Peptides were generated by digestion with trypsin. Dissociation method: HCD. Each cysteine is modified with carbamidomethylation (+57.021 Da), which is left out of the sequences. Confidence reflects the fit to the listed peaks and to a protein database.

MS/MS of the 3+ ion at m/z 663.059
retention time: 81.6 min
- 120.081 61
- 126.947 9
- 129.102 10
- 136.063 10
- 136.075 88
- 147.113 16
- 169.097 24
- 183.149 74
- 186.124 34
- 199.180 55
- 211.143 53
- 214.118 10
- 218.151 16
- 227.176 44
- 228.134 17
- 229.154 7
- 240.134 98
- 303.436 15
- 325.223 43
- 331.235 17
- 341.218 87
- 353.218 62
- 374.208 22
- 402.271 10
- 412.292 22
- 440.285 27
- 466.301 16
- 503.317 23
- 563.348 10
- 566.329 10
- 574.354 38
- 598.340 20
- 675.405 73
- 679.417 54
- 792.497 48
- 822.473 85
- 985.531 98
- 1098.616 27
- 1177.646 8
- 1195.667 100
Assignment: ILNVPAALPLYFTATALAK
Posterior probability: 0.99
PTMs: none
Explained intensity: 92%
Bond coverage: 15 of 18
Precursor neutral mass: 1986.155 Da
Explained peaks:
F immonium 120.081
y1-H2O 129.102
Y immonium 136.075
y1 147.113
internal PA 169.097
internal LP-CO 183.149
internal NV-CO 186.124
a2 199.180
internal LP 211.143
internal NV 214.118
y2 218.151
b2 227.176
internal LN 228.134
internal PAA 240.134
y3 331.235
b3 341.218
internal PAAL 353.218
internal PLY 374.208
y4 402.271
a4 412.292
b4 440.285
y5 503.317
y6 574.354
y11++ 598.340
y7 675.405
b7 679.417
b8 792.497
y8 822.473
y9 985.531
y10 1098.616
y11-H2O 1177.646
y11 1195.667